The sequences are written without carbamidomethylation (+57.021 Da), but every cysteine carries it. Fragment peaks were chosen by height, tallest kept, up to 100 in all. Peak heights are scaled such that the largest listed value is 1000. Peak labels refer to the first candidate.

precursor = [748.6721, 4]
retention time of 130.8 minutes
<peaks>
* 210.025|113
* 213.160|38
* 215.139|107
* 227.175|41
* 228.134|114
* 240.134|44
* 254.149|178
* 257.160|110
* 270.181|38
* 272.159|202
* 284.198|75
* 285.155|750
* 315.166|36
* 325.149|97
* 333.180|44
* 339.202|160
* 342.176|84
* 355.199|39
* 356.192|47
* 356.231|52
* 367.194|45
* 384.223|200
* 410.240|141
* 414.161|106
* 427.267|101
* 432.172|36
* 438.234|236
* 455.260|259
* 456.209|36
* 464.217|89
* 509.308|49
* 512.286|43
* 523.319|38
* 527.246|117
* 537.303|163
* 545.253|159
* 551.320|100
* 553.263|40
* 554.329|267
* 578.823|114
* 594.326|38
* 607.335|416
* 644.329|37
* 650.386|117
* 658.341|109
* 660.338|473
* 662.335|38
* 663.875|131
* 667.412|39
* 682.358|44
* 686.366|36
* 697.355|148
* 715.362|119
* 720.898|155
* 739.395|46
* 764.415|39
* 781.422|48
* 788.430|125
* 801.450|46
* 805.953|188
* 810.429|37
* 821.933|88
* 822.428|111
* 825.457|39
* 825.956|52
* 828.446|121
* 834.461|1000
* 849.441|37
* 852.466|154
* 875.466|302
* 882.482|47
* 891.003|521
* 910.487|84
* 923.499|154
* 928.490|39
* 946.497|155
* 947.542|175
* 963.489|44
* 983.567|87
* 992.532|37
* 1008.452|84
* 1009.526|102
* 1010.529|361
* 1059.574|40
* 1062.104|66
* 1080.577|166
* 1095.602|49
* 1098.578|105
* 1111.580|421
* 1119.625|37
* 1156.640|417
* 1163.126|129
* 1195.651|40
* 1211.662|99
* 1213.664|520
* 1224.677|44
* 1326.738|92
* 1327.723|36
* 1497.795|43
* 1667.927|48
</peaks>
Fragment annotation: 213.16 [int LV], 227.18 [int IL], 228.13 [int NL], 254.15 [int LAS-H2O], 257.16 [a3], 270.18 [int VAV], 272.16 [int LAS], 284.20 [int LVA], 285.16 [b3], 315.17 [y3-H2O], 333.18 [y3], 339.20 [int GPLA], 342.18 [int GLGN], 356.23 [a4], 367.19 [b4-NH3], 384.22 [b4], 427.27 [a5], 438.23 [y8²⁺], 455.26 [b5], 464.22 [y4], 537.30 [b6-NH3], 554.33 [b6], 578.82 [y11²⁺], 607.34 [y12²⁺], 650.39 [b7-NH3], 660.34 [y6], 663.88 [y13²⁺], 667.41 [b7], 720.90 [y14²⁺], 788.43 [y7], 805.95 [y16²⁺], 825.46 [y17-H2O²⁺], 825.96 [y17-NH3²⁺], 834.46 [y17²⁺], 875.47 [y8], 882.48 [y18-NH3²⁺], 891.00 [y18²⁺], 928.49 [y9-H2O], 946.50 [y9], 947.54 [y19²⁺], 1009.53 [b11-H2O], 1062.10 [y22²⁺], 1080.58 [b12-H2O], 1098.58 [b12], 1156.64 [y11], 1163.13 [y24²⁺], 1195.65 [y12-H2O], 1211.66 [b13], 1213.66 [y12], 1326.74 [y13], 1497.80 [y15], 1667.93 [y17]
Call: GNLVAVISDGTAILGLGNLGPLASKPVMEGK, probability 0.99
Elemental formula: C132H227N35O41S; Explained intensity: 69%; Organism: Pseudomonas aeruginosa; Neutral mass: 2990.659 Da

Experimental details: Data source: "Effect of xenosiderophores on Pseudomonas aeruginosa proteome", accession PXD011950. Taxonomy: Pseudomonas aeruginosa PAO1. Recorded for this sample: strain: PAO1; material: cell lysate; medium: iron-starvation medium. Enzyme: trypsin. The measurements were made on Q Exactive.